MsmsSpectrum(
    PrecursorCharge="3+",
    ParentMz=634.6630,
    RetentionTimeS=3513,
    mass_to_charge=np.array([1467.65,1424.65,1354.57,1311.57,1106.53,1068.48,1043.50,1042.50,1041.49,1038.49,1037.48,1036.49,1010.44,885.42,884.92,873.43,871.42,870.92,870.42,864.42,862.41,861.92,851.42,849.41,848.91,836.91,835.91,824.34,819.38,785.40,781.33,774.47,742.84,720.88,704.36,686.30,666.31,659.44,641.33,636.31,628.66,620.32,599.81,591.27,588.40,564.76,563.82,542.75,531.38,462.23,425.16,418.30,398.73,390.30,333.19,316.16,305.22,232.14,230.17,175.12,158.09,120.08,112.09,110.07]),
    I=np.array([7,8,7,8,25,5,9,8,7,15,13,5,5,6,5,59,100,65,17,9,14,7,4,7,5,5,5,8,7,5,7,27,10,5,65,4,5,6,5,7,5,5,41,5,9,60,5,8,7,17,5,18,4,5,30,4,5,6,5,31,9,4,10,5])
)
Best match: (+304.21)-ILGADTSVDLEETGR, carrying a sodium ion in place of a proton (+21.982 Da) at an undetermined site
P(correct): 0.90
Competing matches: none
From protein: ATP synthase F(1) complex subunit alpha, mitochondrial (ATP5F1A, P25705)
Location: 59-73
Precursor neutral mass: 1900.967 Da
Assigned peaks: {"imm(R-NH3)": 112.09, "y(1)-NH3": 158.09, "y(1)": 175.12, "y(2)": 232.14, "intact tag": 305.22, "y(3)-NH3": 316.16, "y(3)": 333.19, "a(1)": 390.30, "b(1)": 418.30, "internal-D(+21.98)TSV": 425.16, "y(4)": 462.23, "b(2)": 531.38, "b(3)": 588.40, "y(5)": 591.27, "prec-H2O+++": 628.66, "b(4)": 659.44, "y(13)++": 686.30, "y(6)": 704.36, "y(14)++": 742.84, "y(7)": 819.38, "y(10)": 1106.53, "y(13)-NH3": 1354.57, "y(14)-NH3": 1467.65}

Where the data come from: The sample was obtained from Homo sapiens. For digestion, trypsin was used. Fragmentation: HCD.